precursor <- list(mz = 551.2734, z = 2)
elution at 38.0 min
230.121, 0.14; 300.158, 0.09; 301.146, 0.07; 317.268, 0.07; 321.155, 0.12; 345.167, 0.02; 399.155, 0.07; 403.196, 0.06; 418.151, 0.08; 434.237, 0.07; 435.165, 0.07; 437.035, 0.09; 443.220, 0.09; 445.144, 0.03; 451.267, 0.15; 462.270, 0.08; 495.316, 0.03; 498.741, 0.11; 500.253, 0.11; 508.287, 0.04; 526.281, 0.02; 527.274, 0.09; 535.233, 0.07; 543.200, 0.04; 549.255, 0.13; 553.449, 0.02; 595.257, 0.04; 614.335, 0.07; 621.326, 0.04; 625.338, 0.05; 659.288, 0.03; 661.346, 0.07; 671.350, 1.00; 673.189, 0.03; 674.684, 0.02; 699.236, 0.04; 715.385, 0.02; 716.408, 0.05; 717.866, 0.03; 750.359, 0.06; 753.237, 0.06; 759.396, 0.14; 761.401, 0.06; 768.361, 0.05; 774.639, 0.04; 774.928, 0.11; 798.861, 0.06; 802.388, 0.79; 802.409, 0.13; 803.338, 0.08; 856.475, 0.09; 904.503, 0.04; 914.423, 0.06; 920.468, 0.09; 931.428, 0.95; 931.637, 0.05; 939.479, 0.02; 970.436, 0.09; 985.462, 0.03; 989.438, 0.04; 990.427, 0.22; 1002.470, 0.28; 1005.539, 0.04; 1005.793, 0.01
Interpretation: VAEMGYIRY
Estimated confidence: 0.99
Lower-ranked matches: nothing close
PTMs: none; Formula: C50H76N12O14S; Theoretical neutral mass: 1100.5325 Da; Explained intensity: 53%; Bond coverage: 7 of 8; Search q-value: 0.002; Neutral mass: 1100.532 Da; Specificity: one end was not made by the enzyme; Residues the ladder does not order: I7-R8
Marked peaks: 671.35 [y5], 931.43 [y7], 802.39 [y6], 1002.47 [y8], 451.27 [y3], 321.16 [y2-17], 920.47 [b8], 300.16 [b3], 614.34 [y4], 434.24 [y3-17], 914.42 [y7-17], 985.46 [y8-17]

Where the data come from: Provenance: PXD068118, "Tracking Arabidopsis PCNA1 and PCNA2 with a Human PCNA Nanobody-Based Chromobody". In terms of species, the sample is from Arabidopsis thaliana. Experimental condition: material: flower buds; genotype: pPCNA1-PCNA1-TagRFP expressing; treatment: pull-down with RFP-Trap; extract: formaldehyde cross-linked RFP-Trap immunoprecipitate. The digesting enzyme was trypsin. Instrument for these spectra: timsTOF Pro 2.